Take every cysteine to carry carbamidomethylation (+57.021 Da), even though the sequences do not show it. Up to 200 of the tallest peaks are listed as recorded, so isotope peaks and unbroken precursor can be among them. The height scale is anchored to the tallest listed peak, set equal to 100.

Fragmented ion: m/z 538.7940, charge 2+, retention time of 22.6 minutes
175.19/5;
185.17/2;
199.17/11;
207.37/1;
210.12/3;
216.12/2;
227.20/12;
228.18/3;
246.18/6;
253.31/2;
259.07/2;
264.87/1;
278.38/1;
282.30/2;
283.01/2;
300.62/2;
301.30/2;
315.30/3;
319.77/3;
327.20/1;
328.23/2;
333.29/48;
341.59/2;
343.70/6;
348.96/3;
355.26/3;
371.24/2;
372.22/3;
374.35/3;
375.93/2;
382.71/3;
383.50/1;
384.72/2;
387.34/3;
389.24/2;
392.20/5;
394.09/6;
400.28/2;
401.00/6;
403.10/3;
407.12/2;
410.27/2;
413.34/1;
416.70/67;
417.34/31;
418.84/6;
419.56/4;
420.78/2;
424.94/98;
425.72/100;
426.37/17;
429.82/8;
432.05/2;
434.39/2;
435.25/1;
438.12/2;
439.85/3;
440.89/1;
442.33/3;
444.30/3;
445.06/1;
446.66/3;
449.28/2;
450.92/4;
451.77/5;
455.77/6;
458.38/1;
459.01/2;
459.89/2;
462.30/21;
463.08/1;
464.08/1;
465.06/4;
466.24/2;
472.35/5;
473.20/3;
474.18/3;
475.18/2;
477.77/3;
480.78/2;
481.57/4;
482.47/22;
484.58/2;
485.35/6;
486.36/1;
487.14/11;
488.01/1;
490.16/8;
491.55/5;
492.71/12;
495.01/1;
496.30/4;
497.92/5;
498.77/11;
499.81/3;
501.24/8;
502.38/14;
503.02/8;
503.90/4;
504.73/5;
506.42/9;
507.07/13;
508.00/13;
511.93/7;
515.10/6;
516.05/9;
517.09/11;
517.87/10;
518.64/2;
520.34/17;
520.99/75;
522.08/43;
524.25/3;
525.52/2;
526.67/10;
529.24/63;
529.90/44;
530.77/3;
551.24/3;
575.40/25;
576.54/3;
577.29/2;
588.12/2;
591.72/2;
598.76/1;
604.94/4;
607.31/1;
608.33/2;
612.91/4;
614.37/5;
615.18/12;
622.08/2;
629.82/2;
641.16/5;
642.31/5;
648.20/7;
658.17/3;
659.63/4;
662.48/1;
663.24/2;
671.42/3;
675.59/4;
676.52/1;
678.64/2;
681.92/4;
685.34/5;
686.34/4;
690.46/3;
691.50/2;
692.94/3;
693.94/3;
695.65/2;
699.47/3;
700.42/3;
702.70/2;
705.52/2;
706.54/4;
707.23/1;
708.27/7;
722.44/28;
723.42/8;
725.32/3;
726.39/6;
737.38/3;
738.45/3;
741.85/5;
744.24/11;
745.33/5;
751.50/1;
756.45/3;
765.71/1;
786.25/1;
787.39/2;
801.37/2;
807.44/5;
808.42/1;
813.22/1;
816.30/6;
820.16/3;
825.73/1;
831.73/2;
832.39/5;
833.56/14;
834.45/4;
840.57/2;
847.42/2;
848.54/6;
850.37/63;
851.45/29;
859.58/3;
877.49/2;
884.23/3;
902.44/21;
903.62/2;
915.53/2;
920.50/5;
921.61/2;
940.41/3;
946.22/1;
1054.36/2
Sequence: LIQM[Oxidation]LESAR (0.99)
Modifications: oxidation on M4; Molecular formula: C45H81N13O15S; Intensity explained: 32%; Bonds covered: 8 of 8; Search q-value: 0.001; Source protein: Eukaryotic peptide chain release factor subunit 1 (ERF1, Q9NAX8); Residues: 21-29; Protein's organism: Trypanosoma brucei; Residues whose order the peaks leave open: none
Peak identities:
| m/z | ion |
|---|---|
| 175.19 | y1+ |
| 246.18 | y2+ |
| 333.29 | y3+ |
| 462.30 | y4+ |
| 575.40 | y5+ |
| 722.44 | y6+ |
| 850.37 | y7+ |
| 425.72 | y7++ |
| 482.47 | y8++ |
| 227.20 | b2+ |
| 355.26 | b3+ |
| 502.38 | b4+ |
| 902.44 | b8+ |
| 444.30 | y4-H2O+ |
| 485.35 | b4-NH3+ |
| 199.17 | a2+ |
| 529.90 | parent-H2O++ |
| 486.36 | b4-NH3+ isotope |
| 576.54 | y5+ isotope |
| 723.42 | y6+ isotope |
| 851.45 | y7+ isotope |
| 903.62 | b8+ isotope |

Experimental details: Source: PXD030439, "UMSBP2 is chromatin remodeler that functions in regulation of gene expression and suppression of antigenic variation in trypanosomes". Sampled organism(s): Trypanosoma brucei. Experimental condition: material: cell lysate; treatment: affinity pull-down with TbUMSBP2 bait; extract: high-salt eluate, SDS-PAGE gel band, tryptic digest. Protein cleavage by trypsin. MS instrument: LTQ Orbitrap | fragmentation: CID. Fragments were measured at unit resolution, so match them within 0.5 m/z.